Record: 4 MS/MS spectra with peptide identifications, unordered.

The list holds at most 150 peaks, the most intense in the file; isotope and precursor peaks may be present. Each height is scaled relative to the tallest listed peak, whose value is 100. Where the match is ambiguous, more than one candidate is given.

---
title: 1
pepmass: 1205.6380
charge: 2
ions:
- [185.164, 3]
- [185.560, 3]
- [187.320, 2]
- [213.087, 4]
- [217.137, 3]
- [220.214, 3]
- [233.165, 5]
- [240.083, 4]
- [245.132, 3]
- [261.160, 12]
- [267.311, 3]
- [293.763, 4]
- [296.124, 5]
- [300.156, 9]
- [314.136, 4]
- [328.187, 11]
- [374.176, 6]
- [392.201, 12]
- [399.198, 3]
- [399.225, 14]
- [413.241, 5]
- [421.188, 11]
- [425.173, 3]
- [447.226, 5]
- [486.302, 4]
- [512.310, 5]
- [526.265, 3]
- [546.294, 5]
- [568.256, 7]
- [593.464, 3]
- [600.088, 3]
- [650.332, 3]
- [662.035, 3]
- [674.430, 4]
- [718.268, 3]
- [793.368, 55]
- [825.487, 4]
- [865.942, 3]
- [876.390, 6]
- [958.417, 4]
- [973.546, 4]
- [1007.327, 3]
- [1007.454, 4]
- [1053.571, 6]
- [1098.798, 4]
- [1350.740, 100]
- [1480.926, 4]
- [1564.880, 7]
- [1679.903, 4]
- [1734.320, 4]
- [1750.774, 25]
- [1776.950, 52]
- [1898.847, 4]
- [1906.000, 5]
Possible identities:
  FIMLEPDTIPSINNPEITIPR (99%)
Annotation: 1350.740: y12 | 1776.950: y16 | 399.225: internal TIPS | 261.160: b2 | 392.201: b3 | 1564.880: y14 | 1053.571: y9 | 374.176: internal MLE | 296.124: internal PDT-H2O | 1906.000: y17 | 233.165: a2 | 1679.903: y15 | 825.487: y7 | 314.136: internal PDT | 486.302: y4 | 213.087: internal PD | 526.265: internal PSINN | 217.137: internal IM-CO | 245.132: internal IM

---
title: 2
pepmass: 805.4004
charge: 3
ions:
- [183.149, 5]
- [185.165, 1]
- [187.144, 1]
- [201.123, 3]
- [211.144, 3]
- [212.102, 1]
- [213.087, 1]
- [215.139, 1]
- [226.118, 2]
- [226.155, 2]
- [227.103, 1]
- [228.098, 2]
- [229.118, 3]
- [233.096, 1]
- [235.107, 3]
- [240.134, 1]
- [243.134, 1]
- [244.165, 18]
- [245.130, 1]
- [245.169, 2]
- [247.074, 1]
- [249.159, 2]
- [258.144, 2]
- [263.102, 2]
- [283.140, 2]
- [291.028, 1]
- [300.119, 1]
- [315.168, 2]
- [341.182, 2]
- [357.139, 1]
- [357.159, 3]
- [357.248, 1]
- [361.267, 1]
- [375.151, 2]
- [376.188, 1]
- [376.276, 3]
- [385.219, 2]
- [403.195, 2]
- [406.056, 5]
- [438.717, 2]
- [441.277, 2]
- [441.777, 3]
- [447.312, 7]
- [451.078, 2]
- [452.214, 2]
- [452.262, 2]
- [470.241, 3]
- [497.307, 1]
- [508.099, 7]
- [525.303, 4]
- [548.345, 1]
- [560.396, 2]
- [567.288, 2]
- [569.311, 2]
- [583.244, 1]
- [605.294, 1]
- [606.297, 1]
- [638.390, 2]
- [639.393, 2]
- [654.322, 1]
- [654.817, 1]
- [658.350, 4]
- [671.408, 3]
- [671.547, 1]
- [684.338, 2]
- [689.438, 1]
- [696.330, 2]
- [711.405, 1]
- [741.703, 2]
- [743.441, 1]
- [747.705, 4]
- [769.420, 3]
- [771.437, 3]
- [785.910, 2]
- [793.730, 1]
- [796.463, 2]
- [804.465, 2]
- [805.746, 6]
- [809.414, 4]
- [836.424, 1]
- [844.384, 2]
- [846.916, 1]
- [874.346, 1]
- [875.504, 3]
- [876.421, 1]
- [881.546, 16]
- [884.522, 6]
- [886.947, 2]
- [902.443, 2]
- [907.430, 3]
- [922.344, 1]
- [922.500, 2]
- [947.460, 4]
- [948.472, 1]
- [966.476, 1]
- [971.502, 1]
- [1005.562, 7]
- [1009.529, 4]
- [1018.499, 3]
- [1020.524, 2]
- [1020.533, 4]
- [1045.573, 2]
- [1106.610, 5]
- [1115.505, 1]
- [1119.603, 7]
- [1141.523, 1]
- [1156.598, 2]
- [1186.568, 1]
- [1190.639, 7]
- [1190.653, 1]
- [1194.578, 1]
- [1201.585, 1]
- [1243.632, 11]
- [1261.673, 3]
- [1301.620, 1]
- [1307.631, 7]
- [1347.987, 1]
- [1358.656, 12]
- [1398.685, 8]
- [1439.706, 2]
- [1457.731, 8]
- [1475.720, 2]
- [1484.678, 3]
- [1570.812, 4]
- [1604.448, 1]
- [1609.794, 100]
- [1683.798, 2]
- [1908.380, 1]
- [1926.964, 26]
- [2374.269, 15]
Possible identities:
  IGSTEPGAMLVDSFSLLEDHAPK (99%)
Annotation: 1926.964: y18 | 244.165: y2 | 1358.656: y12 | 1243.632: y11 | 1457.731: y13 | 1009.529: y9 | 1570.812: y14 | 809.414: y7 | 470.241: internal PGAML | 357.159: internal PGAM | 226.118: internal PGA | 452.262: y4 | 696.330: y6 | 375.151: internal GSTE | 1156.598: y10 | 922.500: y8 | 226.155: y2-H2O | 886.947: y16^2 | 245.169: y2 13C | 567.288: y5 | 785.910: y14^2 | 569.311: internal PGAMLV | 258.144: b3 | 1439.706: y13-H2O | 341.182: b4-H2O | 844.384: b9 | 240.134: b3-H2O

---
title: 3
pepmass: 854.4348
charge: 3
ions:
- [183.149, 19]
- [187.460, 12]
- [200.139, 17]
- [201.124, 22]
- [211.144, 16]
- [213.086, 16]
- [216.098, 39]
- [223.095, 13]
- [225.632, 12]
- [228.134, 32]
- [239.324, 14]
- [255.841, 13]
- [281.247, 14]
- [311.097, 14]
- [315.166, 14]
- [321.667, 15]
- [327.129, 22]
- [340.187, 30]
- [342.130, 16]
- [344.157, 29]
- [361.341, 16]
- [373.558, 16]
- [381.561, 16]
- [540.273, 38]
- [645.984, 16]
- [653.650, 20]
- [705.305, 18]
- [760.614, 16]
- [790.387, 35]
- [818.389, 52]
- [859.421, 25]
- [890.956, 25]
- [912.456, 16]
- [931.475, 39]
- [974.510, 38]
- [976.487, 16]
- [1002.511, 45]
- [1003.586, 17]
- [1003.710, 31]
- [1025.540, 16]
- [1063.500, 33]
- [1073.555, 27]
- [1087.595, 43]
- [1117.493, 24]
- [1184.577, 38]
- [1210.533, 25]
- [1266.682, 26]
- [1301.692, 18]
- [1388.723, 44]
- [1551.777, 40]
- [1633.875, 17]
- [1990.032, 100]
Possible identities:
  SQQVEPIEVYSDVLALSMRPDGK (90%)
Annotation: 1990.032: y18 | 1388.723: y13 | 1087.595: y10 | 1551.777: y14 | 216.098: b2 | 974.510: y9 | 790.387: y7 | 340.187: internal EPI | 344.157: b3 | 1073.555: b19^2 | 327.129: b3-NH3 | 1301.692: y12

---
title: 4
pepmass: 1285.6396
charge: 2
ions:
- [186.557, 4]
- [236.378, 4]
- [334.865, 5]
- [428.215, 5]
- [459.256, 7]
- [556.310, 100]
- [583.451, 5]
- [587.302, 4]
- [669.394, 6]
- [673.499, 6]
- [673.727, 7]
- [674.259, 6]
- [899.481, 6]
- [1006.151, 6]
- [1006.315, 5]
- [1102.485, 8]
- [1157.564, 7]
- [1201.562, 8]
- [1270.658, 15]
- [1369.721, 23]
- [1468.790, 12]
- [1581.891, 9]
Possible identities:
  DGESVDASDLLVVLEEETLPPSQK (90%)
Annotation: 556.310: y5 | 1369.721: y12 | 1270.658: y11 | 1468.790: y13 | 1581.891: y14 | 1102.485: b11 | 1201.562: b12 | 459.256: y4 | 1157.564: y10 | 674.259: b7 | 899.481: y8 | 669.394: y6

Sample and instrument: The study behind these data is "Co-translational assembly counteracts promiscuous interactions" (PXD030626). Species: Saccharomyces cerevisiae. The peptides come from proteins digested with trypsin. Instrument | Orbitrap Fusion Lumos. These are deconvoluted peaks, so an ion of higher charge, the precursor included, can appear at its 1+ m/z.